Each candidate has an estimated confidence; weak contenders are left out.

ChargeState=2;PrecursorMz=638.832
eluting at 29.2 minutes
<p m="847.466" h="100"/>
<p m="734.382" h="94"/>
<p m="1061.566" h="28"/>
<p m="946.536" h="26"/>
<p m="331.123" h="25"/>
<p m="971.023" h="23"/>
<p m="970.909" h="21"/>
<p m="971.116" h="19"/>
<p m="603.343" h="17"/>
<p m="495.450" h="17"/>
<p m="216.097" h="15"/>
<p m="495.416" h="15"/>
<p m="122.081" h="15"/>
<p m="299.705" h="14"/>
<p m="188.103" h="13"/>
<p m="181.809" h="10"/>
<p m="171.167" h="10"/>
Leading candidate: NTDVLMSEVLR
Assignment confidence: high
Mods: none
Formula: C53H93N15O19S
Matched intensity: 69%
Bond coverage: 5 of 10
Source protein: Uncharacterized protein (SS50377_13498, V6LZX8)
Organism: Spironucleus salmonicida
Stretches of unproven order: N1-T2, S7-R11
Marked peaks: 847.466 y7+ | 734.382 y6+ | 1061.566 y9+ | 946.536 y8+ | 331.123 b3+ | 603.343 y5+ | 216.097 b2+ | 188.103 a2+

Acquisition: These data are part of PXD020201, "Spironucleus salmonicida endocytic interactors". Sample origin: Spironucleus salmonicida. Recorded for this sample: extract: native anti-HA co-immunoprecipitation eluate. Proteins were cut into peptides with trypsin. The instrument used was Orbitrap Fusion Lumos.